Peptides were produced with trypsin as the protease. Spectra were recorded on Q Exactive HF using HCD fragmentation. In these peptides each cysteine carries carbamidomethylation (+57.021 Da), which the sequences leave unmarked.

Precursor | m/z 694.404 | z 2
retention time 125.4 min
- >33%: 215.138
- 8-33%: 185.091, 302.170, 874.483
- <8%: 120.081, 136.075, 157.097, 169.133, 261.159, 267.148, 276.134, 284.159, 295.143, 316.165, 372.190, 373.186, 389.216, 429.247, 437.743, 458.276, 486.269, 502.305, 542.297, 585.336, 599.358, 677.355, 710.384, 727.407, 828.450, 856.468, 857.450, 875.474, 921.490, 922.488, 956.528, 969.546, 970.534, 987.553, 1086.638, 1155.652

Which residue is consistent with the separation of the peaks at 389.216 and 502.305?
The peaks are 113.089 apart, matching leucine or isoleucine (L/I) with residue mass 113.084.

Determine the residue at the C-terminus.
The residue is valine (V).

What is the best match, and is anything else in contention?
QFLLGPAFLVSPV
Confidence: confident

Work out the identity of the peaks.
215.14: y2+
302.17: y3+
276.13: b2+
389.22: b3+
502.31: b4+
727.41: b7+
874.48: b8+
987.55: b9+
1086.64: b10+
284.16: y3-H2O+
372.19: b3-NH3+
542.30: b5-NH3+
710.38: b7-NH3+
856.47: b8-H2O+
857.45: b8-NH3+
969.55: b9-H2O+
970.53: b9-NH3+
1155.65: b11-H2O+
157.10: internal SP-CO
185.09: internal SP
261.16: internal FL
316.17: internal PAF
373.19: internal GPAF
429.25: internal PAFL
120.08: imm F